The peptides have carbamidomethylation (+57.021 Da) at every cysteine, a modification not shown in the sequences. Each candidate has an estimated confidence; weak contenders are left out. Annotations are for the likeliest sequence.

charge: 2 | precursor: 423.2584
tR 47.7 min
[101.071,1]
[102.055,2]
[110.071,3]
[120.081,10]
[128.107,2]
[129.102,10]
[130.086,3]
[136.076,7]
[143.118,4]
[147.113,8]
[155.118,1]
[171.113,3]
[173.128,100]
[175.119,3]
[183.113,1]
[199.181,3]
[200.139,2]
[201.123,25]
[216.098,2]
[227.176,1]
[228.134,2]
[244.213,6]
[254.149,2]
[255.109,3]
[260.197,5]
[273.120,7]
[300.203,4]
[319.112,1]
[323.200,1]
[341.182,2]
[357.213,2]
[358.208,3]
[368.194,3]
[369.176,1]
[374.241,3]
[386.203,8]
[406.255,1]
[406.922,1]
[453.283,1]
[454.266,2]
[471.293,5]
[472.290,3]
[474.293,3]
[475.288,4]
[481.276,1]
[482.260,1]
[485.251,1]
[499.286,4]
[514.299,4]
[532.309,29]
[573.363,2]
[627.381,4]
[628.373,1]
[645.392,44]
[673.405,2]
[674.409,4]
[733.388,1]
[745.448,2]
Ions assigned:
| m/z | ion |
|---|---|
| 147.11 | y1 |
| 260.20 | y2 |
| 374.24 | y3 |
| 475.29 | y4 |
| 532.31 | y5 |
| 645.39 | y6 |
| 323.20 | y6++ |
| 201.12 | b2 |
| 129.10 | y1-H2O |
| 130.09 | y1-NH3 |
| 357.21 | y3-NH3 |
| 514.30 | y5-H2O |
| 627.38 | y6-H2O |
| 628.37 | y6-NH3 |
| 183.11 | b2-H2O |
| 454.27 | b5-H2O |
| 173.13 | a2 |
| 143.12 | int LG-CO |
| 171.11 | int LG |
| 199.18 | int LL-CO |
| 200.14 | int NI-CO |
| 216.10 | int TN |
| 227.18 | int LL |
| 228.13 | int NI |
| 255.11 | int GTN-H2O |
| 273.12 | int GTN |
| 386.20 | int LGTN |
Peptide: SLLGTNIK
Estimated confidence: 99%
Modifications: none; Chemical formula: C37H68N10O12; Monoisotopic mass: 844.5018 Da; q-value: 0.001; From protein: Long-chain-fatty-acid--CoA ligase, putative (EHI_147010, C4M8T2); Position in protein: 411-418; Neutral mass: 844.502 Da; Stretches of unproven order: S1-L2

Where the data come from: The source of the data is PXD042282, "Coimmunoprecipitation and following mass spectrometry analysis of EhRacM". Biological source: Entamoeba histolytica HM-1:IMSS. Conditions of this sample: strain: HM-1:IMSS; material: trophozoites; genotype: HA-EhRacM overexpression; treatment: DSP crosslinking; medium: BIS medium; extract: anti-HA co-immunoprecipitation eluate. The protease used was trypsin. Spectra from Orbitrap Fusion Lumos.